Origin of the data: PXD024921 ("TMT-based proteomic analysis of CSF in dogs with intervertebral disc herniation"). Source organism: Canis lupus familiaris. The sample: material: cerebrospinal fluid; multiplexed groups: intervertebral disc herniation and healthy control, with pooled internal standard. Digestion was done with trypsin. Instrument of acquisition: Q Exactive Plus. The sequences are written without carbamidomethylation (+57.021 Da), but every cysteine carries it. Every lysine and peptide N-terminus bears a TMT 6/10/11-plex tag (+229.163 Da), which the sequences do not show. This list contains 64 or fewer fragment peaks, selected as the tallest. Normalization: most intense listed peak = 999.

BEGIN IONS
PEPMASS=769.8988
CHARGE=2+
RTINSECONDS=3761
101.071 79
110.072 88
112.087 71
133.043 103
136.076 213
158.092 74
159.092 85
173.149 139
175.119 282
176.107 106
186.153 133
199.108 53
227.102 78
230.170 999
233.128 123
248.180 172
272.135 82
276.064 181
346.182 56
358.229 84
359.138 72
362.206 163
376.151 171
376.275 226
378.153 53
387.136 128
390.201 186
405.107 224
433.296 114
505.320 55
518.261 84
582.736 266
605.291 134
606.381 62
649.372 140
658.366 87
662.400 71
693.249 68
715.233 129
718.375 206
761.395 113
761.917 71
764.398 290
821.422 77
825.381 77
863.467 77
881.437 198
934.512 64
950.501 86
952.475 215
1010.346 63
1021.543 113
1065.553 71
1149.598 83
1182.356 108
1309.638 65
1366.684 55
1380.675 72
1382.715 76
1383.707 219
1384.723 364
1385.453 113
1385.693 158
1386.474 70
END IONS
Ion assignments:
m/z 230.170: whole tag
m/z 175.119: y1
m/z 952.475: b6
m/z 136.076: imm(Y)
m/z 718.375: b4
m/z 881.437: b5
m/z 390.201: b1
m/z 362.206: a1
m/z 605.291: b3
m/z 761.395: precursor-NH3++
m/z 1021.543: y9
m/z 133.043: imm(C(cam))
m/z 658.366: y6
m/z 518.261: b2
m/z 1149.598: y10
m/z 272.135: y2-NH3
m/z 101.071: imm(Q)
m/z 821.422: y7
m/z 158.092: y1-NH3
m/z 112.087: imm(R-NH3)
m/z 1065.553: b7
m/z 934.512: y8
m/z 346.182: y3
Assignment: CQSLYALQGNR - 99%
Molecular formula: C62[13C]4H108N19[15N]O20S | Calculated monoisotopic mass: 1537.7874 Da | Precursor error: -2.8 ppm | Protein: Complement factor H (CFH, A0A8C0S2A6)